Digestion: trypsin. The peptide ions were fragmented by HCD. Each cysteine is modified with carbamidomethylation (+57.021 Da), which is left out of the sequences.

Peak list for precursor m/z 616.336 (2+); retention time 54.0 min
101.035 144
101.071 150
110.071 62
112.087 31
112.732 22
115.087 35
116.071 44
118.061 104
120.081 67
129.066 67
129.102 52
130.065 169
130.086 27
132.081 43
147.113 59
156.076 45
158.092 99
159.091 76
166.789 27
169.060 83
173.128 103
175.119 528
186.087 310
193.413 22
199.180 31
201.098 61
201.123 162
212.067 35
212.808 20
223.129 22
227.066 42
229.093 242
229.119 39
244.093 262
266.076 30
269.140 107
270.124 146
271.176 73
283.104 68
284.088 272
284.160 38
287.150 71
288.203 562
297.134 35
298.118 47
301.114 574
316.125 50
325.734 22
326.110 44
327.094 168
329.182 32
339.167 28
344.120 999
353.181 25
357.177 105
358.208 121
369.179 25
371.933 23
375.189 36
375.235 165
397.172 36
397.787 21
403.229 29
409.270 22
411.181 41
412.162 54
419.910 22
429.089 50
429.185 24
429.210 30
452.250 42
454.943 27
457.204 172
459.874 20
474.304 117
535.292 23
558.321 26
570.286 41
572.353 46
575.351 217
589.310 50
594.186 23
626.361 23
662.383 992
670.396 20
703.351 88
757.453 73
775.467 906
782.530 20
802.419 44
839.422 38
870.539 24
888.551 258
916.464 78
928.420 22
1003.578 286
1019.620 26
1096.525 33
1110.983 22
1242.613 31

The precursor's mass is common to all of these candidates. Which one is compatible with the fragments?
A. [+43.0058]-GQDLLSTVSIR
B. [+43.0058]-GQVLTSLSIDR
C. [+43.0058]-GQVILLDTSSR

[+43.0058]-GQDLLSTVSIR, listed as A. How many b and y ions does each candidate match? 14 for A, 5 for B and 4 for C.

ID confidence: 0.99
Annotated peaks: 344.120 (b3); 662.383 (y6); 775.467 (y7); 288.203 (y2); 175.119 (y1); 1003.578 (y9); 244.093 (internal QD); 888.551 (y8); 229.093 (b2); 575.351 (y5); 457.204 (b4); 327.094 (b3-NH3); 375.235 (y3); 201.123 (internal LS); 101.071 (Imm-Q); 101.035 (b1); 358.208 (y3-NH3); 474.304 (y4); 357.177 (internal QDL); 173.128 (internal LS-CO); 158.092 (y1-NH3); 271.176 (y2-NH3); 757.453 (y7-H2O); 201.098 (a2); 316.125 (a3); 326.110 (b3-H2O); 570.286 (b5); 229.119 (internal DL); 839.422 (b8-H2O); 375.189 (internal STVS); 212.067 (b2-NH3); 112.087 (Imm-R-NH3); 429.210 (a4); 558.321 (y5-NH3); 870.539 (y8-H2O)